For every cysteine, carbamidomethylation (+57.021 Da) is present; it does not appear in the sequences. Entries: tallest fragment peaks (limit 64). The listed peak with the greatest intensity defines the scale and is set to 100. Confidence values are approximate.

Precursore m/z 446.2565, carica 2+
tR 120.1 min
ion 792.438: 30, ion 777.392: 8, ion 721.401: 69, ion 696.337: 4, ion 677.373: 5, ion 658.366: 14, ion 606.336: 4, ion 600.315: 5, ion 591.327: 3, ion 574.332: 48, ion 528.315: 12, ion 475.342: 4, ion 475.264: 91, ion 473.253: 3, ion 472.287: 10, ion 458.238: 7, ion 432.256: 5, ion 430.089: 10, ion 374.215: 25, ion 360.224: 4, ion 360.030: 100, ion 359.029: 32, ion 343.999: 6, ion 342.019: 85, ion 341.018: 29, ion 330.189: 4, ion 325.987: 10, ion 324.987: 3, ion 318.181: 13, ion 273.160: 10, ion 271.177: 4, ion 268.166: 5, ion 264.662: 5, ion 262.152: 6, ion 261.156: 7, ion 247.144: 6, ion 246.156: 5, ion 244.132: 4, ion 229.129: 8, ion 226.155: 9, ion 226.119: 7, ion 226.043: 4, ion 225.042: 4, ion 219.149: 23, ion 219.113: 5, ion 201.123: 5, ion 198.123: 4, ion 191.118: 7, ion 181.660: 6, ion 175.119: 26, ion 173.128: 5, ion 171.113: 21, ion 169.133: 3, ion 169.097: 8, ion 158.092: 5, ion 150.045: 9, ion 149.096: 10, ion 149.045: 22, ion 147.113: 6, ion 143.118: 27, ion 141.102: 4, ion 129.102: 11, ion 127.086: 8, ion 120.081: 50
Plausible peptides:
* VAFVTGAAR [99%]
Modified residues: none | Formula: C40H66N12O11 | Monoisotopic mass: 890.4974 Da | Bond coverage: 7 of 8 | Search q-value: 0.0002
Interpreted peaks: 120.081 -> imm. F, 143.118 -> a2, 158.092 -> y1-NH3, 171.113 -> b2, 173.128 -> int. VT-CO, 175.119 -> y1, 191.118 -> int. AF-CO, 201.123 -> int. VT, 219.113 -> int. AF, 219.149 -> int. FV-CO, 229.129 -> y2-NH3, 246.156 -> y2, 247.144 -> int. FV, 318.181 -> b3, 374.215 -> y4, 458.238 -> y5-NH3, 475.264 -> y5, 574.332 -> y6, 721.401 -> y7, 792.438 -> y8

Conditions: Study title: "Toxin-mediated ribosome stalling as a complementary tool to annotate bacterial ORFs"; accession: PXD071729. Source species: Mycobacterium tuberculosis H37Rv. Proteins were digested with trypsin. The mass spectrometer was Orbitrap Eclipse.